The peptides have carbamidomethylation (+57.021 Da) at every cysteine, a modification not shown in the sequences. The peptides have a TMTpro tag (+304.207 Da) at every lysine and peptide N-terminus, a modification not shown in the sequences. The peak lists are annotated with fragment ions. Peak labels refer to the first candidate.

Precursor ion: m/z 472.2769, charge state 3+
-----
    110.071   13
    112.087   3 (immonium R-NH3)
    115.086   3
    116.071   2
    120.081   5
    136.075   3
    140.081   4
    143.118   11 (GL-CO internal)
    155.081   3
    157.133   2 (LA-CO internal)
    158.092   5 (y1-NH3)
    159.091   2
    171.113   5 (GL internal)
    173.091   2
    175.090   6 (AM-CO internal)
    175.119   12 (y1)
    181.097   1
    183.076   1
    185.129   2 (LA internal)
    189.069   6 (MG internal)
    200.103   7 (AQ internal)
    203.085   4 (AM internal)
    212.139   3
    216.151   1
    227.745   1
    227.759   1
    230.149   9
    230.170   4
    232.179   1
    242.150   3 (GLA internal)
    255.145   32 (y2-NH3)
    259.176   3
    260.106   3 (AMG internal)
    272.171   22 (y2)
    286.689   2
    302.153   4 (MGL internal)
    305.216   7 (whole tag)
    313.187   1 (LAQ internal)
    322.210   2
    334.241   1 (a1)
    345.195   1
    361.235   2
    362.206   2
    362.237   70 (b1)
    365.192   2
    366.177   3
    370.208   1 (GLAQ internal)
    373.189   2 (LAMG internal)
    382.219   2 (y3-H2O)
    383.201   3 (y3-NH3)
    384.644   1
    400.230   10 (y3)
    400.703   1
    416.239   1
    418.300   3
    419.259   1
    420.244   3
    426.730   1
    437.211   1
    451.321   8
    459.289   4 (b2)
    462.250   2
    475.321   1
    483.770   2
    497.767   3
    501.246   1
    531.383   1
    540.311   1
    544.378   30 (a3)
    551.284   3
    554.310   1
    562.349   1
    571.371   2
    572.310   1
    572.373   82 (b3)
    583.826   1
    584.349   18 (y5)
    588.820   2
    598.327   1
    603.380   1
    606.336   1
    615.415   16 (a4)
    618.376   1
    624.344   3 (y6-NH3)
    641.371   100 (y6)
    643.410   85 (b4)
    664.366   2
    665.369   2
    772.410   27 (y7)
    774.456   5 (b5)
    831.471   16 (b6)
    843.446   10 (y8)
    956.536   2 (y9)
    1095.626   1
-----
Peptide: GPLAMGLAQPR - almost certain, 99%
Formula: C56[13C]7H108N16[15N]2O16S; Theoretical neutral mass: 1413.8087 Da; Precursor error: +0.1 ppm; Matched intensity: 82%; Bond coverage: 9 of 10; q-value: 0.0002; Source protein: DNA-binding protein REPIN1 (REPIN1, Q9BWE0); Location: 8-18; Taxon: Homo sapiens; Order not fixed by the main ion series: L7-A8

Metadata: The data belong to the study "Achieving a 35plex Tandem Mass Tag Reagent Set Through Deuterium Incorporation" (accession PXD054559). Biological source: Homo sapiens. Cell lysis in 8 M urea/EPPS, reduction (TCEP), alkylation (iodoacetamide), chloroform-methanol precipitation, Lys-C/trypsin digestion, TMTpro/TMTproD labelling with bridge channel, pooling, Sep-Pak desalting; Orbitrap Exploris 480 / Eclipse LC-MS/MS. The sample: material: cells. Peptides were generated by digestion with trypsin. Fragmented using HCD.